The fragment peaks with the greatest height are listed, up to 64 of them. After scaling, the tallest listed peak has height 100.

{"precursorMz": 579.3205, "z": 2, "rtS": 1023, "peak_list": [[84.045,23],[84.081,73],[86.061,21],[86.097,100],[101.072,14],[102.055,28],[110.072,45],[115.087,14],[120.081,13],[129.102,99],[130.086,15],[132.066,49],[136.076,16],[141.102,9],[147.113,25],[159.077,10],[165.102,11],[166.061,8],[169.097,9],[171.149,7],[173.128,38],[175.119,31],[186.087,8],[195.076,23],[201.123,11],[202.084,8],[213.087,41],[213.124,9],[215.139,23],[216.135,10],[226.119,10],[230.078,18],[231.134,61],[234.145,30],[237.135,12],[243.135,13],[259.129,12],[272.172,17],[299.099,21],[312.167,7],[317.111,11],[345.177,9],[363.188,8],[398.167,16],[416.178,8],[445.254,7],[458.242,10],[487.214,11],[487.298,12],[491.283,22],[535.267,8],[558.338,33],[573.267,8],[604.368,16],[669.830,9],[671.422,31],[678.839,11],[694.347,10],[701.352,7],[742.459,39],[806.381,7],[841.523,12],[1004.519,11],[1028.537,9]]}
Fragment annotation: 175.119 (y1) | 272.172 (y2) | 487.298 (y4) | 558.338 (y5) | 671.422 (y6) | 742.459 (y7) | 841.523 (y8) | 230.078 (b2) | 317.111 (b3) | 416.178 (b4) | 487.214 (b5) | 299.099 (b3-H2O) | 398.167 (b4-H2O) | 202.084 (a2) | 84.081 (imm. K-NH3) | 86.097 (imm. L/I)
Match: [+57.0215]-DGSVAIASKPR
Assignment confidence: tentative, 40%
Next best: D[+57.0215]GSVAIASKPR, speculative, 15%; another sequence or form, tentative, 45%
Neutral mass: 1156.626 Da

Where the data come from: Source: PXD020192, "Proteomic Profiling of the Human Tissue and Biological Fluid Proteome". Organism: Homo sapiens. The digest was prepared with trypsin. MS/MS on Q Exactive HF, fragmentation by HCD.